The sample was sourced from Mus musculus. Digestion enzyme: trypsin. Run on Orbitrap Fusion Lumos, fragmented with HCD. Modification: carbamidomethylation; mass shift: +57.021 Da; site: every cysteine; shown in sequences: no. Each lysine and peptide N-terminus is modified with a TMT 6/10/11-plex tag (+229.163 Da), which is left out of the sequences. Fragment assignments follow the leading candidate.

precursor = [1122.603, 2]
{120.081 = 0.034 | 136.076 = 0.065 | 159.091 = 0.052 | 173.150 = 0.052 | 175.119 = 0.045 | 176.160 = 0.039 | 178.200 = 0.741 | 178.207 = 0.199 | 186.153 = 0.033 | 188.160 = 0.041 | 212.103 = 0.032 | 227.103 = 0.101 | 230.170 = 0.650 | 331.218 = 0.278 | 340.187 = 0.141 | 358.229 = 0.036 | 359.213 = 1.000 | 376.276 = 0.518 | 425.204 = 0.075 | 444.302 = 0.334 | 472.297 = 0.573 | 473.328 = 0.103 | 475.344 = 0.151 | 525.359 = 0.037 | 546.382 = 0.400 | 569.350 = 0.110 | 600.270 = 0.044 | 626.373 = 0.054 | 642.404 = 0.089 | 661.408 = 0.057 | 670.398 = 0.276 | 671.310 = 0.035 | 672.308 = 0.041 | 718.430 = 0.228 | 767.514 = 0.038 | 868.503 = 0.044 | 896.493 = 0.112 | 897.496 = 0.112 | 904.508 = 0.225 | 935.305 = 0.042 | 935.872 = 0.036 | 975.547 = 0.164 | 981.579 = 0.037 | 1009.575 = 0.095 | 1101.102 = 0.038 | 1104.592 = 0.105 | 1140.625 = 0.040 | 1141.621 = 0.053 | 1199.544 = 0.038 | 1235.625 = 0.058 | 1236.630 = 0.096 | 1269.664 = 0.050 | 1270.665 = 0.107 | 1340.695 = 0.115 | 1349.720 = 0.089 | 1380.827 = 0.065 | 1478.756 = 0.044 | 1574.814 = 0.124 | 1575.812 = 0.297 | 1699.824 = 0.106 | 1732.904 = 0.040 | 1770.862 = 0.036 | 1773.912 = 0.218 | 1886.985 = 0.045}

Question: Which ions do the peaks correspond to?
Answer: {"y1": 376.276, "y2": 475.344, "y3": 546.382, "y4": 661.408, "y5": 718.430, "y6": 904.508, "y7": 975.547, "y8": 1104.592, "y9": 1235.625, "y12": 1574.814, "b1": 359.213, "b2": 472.297, "b3": 569.350, "b4": 670.398, "b6": 896.493, "b7": 1009.575, "b8": 1140.625, "b9": 1269.664, "b10": 1340.695, "a1": 331.218, "a2": 444.302, "a4": 642.404, "a6": 868.503, "a7": 981.579, "internal PE": 227.103, "internal PEL": 340.187, "internal PTPE": 425.204, "internal PELME": 600.270, "internal PELMEA": 671.310, "immonium W": 159.091, "intact tag": 230.170, "b6 iso1": 897.496, "b8 iso1": 1141.621}

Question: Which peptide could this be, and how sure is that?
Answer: ELPTPELMEAWGDAVK (almost certain)

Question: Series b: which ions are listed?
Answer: b1, b2, b3, b4, b6, b7, b8, b9 and b10.

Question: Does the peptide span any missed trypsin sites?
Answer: None present.

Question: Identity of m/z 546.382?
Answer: That's y3 at m/z 546.382, in other words the last 3 residues (AVK), charge 1+.